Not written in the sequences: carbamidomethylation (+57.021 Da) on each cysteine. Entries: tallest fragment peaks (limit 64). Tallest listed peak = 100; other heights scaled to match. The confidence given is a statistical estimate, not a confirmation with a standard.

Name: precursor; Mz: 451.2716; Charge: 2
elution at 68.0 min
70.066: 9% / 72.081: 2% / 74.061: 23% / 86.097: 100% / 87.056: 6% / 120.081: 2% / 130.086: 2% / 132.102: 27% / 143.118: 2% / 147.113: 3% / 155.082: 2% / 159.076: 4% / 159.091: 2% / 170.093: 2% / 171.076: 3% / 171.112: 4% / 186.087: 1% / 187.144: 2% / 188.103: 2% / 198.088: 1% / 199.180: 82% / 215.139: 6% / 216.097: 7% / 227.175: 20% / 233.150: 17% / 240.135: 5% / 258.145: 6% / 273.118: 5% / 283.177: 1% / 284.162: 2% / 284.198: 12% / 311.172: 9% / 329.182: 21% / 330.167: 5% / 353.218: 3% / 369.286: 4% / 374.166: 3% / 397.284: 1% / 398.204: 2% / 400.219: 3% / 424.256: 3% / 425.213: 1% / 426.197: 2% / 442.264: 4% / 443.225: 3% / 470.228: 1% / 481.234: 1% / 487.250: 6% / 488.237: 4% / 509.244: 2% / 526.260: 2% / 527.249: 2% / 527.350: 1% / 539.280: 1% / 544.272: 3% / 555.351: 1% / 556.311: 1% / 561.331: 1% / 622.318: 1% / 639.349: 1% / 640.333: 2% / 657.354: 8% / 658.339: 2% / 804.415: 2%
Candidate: LIGLSANTL
Reliability: confident
Next best: -
Mass error: +0.7 ppm | Matched intensity: 83% | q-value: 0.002 | Source protein: Thioredoxin domain-containing protein (SMACR_07435, A0A8S8ZLW2) | Measured neutral mass: 900.529 Da | Termini: one end was not made by the enzyme
Explained peaks: 86.097 is immonium L/I, 199.180 is a2, 132.102 is y1, 74.061 is immonium T, 329.182 is y3-H2O, 227.175 is b2, 233.150 is y2, 284.198 is b3, 657.354 is y7-H2O, 216.097 is internal NT, 215.139 is y2-H2O, 487.250 is y5-H2O, 87.056 is immonium N, 258.145 is internal GLS, 330.167 is y3-NH3, 240.135 is internal GLS-H2O, 273.118 is internal SAN, 488.237 is y5-NH3, 442.264 is precursor-H2O++, 171.112 is internal IG, 369.286 is a4, 159.076 is internal SA, 374.166 is internal SANT, 400.219 is y4-H2O, 143.118 is internal IG-CO, 658.339 is y7-NH3, 188.103 is internal NT-CO, 555.351 is b6, 198.088 is internal NT-H2O, 186.087 is internal AN, 397.284 is b4

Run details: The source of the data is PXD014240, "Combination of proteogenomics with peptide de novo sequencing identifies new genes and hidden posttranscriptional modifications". Derived from Sordaria macrospora. Sample conditions: strain: R19027 (wild type); genotype: wild type; genome: PRJNA391581; material: mycelium; time: 7 days; medium: BMM liquid medium; method: trypsin digestion, pH 8. Protein cleavage by trypsin.